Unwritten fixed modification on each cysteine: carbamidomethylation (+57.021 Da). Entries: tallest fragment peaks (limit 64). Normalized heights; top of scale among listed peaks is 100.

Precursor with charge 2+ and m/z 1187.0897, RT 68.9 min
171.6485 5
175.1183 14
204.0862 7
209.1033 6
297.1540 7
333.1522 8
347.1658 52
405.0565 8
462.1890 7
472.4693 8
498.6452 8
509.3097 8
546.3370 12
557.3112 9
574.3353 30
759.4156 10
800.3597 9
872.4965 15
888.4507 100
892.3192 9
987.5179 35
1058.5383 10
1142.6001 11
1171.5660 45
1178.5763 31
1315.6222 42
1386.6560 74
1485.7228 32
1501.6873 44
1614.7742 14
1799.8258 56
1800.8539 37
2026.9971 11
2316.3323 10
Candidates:
* KGQFIGQIDAGSPADAGGLKDGDR [probable]
Explained intensity: 83%; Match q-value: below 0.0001; Observed mass: 2372.165 Da
Labelled peaks: 175.1183: y1, 297.1540: b3-NH3, 333.1522: internal-GQF, 347.1658: y3, 462.1890: y4, 546.3370: a5, 557.3112: b5-NH3, 574.3353: b5, 759.4156: b7, 872.4965: b8, 888.4507: y9, 987.5179: b9, 1171.5660: y12, 1178.5763: parent-NH3 2+, 1315.6222: y14, 1386.6560: y15, 1485.7228: b15, 1501.6873: y16, 1614.7742: y17, 1799.8258: y19, 2026.9971: b21

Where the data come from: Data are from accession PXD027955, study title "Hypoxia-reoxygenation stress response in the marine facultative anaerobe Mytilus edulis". Material from Mytilus edulis was analysed. Sample details: material: digestive gland mitochondria; extract: phosphoprotein enrichment; treatment: hypoxia-reoxygenation (10 min anoxia, 15 min reoxygenation). The protease here was trypsin. Instrument used: Q Exactive.